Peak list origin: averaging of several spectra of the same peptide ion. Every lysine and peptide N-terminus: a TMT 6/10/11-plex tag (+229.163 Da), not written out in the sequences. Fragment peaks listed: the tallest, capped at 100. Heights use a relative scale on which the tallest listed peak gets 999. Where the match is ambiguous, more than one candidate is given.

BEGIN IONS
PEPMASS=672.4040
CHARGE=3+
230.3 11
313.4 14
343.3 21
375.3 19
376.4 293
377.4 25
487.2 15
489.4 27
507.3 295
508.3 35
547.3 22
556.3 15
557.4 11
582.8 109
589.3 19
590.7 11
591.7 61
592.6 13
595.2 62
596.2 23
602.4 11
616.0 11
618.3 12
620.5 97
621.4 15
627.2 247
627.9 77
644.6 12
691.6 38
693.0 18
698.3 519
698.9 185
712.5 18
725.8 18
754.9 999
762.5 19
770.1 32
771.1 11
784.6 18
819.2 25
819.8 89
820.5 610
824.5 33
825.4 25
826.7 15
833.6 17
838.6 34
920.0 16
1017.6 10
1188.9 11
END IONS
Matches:
#1 IPATLIADSAAAALMK	confident
Modified residues: only the fixed ones
Matched intensity: 78%
Bonds covered: 7 of 15
Protein: Methylthioribose-1-phosphate isomerase (IDI2, B6TZD1)
Protein positions: 223-238
Protein's organism: Zea mays
Order not fixed by the main ion series: P2-I6, A7-A11
Matched peaks: 343.3 (b1); 376.4 (y1); 377.4 (y1 isotope); 489.4 (y2-H2O); 507.3 (y2); 508.3 (y2 isotope); 547.3 (b9-H2O²⁺); 582.8 (b10-H2O²⁺); 620.5 (y3); 621.4 (y3 isotope); 627.2 (b11²⁺); 691.6 (y4); 698.3 (b13²⁺); 754.9 (b14²⁺); 820.5 (b15²⁺); 838.6 (b6)

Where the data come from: The sample was taken from Zea mays. The data were collected using CID fragmentation. Expect fragment mass errors of up to 0.5 m/z.